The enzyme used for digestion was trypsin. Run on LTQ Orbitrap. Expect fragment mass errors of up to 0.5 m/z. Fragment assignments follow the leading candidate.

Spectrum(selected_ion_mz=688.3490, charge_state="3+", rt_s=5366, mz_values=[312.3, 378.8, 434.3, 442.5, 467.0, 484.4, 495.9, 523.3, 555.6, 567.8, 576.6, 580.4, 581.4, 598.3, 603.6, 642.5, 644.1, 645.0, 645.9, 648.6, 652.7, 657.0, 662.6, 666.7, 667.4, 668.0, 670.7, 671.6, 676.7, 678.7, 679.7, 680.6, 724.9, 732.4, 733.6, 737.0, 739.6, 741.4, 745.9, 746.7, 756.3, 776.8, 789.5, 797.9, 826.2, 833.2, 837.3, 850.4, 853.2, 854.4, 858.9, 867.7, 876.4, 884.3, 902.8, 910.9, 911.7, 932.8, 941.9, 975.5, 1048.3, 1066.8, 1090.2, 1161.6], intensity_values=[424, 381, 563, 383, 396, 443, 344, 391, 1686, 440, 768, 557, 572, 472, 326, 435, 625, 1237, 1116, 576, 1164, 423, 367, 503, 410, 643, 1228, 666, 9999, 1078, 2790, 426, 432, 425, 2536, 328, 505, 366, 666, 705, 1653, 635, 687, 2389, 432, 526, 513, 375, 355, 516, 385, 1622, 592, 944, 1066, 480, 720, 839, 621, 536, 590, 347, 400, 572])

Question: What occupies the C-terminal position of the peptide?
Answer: Arginine (R).

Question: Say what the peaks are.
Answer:
y2+ 312.3
y4+ 555.6
b5+ 598.3
y11++ 668.0
y12++ 733.6
y6+ 756.3
y13++ 797.9
y14++ 854.4
b15-H2O++ 867.7
b15++ 876.4
y7+ 884.3
b16++ 941.9

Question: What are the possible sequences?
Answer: EILLEMIHSIQNSQDMR(+6.02)
Reliability: confident, 99%